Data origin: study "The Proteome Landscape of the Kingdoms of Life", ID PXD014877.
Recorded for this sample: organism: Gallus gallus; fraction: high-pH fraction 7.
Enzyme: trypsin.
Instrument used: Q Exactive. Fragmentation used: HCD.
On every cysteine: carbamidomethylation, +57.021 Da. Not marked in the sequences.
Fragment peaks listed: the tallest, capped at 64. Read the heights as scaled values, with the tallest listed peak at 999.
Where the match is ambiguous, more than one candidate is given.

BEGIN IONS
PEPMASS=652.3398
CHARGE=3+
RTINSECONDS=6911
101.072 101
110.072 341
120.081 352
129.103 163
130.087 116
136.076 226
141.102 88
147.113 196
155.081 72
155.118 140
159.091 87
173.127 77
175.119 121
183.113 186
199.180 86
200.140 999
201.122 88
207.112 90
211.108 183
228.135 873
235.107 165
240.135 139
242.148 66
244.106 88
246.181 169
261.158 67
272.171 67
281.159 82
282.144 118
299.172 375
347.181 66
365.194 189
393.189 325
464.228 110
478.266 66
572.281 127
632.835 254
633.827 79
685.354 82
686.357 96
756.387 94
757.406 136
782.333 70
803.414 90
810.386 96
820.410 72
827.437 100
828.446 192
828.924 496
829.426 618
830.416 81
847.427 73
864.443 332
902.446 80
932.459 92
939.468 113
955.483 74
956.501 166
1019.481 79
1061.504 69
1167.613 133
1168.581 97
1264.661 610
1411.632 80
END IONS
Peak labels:
y1 +K 147.113
y2 +V 246.181
y10 1167.613
y11 +P 1264.661
y11++ 632.835
y15++ 828.924
y16++ +A 864.443
b2 +NL 228.135
b3 +A 299.172
y1-H2O 129.103
y1-NH3 130.087
y15-NH3++ 820.410
b2-NH3 211.108
b3-H2O 281.159
b3-NH3 282.144
a2 200.140
int PG 155.081
int PGTH 393.189
immonium H 110.072
immonium F 120.081
immonium Y 136.076
y15++ iso1 829.426
Proposed peptides:
1) NLAPGTHPPFITYNGEVK [fairly confident]
Modified residues: none
Elemental formula: C90H135N23O26
Precursor mass error: +1.4 ppm
Bonds covered: 6 of 17
Protein: Chloride intracellular channel 4 (CLIC4, A0A8V0Z0D3)
Residues: 129-146
Specificity: one end was not made by the enzyme
Order taken from the database: N1-L2, P4-H7, P9-E16